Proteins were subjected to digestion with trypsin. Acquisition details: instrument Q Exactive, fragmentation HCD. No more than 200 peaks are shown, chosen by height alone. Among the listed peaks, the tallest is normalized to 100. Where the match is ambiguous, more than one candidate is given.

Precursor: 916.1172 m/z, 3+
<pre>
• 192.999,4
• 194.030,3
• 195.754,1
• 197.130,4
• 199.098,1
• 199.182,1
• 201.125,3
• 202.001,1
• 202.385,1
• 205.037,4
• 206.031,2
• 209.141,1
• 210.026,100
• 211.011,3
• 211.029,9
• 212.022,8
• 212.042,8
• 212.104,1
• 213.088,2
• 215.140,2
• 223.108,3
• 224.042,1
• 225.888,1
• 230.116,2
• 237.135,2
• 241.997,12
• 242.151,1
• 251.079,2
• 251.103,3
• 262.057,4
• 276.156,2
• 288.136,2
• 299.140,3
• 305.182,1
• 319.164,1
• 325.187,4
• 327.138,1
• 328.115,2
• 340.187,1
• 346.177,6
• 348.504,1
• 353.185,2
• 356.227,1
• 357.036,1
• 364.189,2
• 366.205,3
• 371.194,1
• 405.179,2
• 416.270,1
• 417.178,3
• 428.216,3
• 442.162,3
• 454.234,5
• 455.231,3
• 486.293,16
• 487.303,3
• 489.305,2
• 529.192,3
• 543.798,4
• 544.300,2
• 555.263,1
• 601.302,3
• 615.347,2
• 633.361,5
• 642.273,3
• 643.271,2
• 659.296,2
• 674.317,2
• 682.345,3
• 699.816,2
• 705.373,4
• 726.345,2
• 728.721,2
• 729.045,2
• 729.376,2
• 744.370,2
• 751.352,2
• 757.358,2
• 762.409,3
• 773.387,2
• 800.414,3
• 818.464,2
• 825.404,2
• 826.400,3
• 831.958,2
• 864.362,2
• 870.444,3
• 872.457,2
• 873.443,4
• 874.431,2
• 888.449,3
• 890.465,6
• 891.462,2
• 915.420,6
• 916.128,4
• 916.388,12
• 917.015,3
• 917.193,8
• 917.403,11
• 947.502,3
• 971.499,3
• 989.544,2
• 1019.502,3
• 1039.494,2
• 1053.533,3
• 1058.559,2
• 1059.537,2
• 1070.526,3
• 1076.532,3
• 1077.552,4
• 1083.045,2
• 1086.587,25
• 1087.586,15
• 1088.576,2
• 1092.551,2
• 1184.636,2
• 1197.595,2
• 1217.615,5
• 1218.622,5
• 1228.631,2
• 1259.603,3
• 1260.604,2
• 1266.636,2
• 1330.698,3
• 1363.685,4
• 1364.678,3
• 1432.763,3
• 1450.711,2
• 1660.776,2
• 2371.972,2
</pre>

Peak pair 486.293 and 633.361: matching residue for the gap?
The gap is 147.068, which matches phenylalanine (F), residue mass 147.068.

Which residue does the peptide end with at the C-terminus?
Lysine (K)

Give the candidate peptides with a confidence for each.
1. ISYYDPDSKM(+15.99)VTLMPVQEFPIEK (very likely, 95%)

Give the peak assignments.
1086.587	y9
486.293	y4
1087.586	y9 isotope
346.177	b3-H2O
890.465	y7
454.234	internal-PVQE
1217.615	y10
1218.622	y10 isotope
633.361	y5
543.798	y9++
873.443	y7-NH3
325.187	internal-PVQ
762.409	y6
642.273	b5
601.302	internal-PVQEF
442.162	internal-YYD
529.192	internal-SYYD
428.216	internal-PDSK
1330.698	y11
201.125	b2
1660.776	b14
674.317	internal-PDSKM(+15.99)V
989.544	y8
699.816	b12-H2O++
643.271	b5 isotope
405.179	internal-QEF
872.457	y7-H2O
364.189	b3
544.300	y9++ isotope
891.462	y7 isotope
276.156	y2
615.347	y5-H2O
328.115	internal-DPD
340.187	internal-PIE

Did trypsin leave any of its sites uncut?
The missed-cleavage count is 1, with no cut after K9.

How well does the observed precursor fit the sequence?
By calculation the m/z is 916.1167, which means an error of +0.6 ppm.

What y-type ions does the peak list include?
y2, y4, y5, y6, y7, y8, y9, y10 and y11.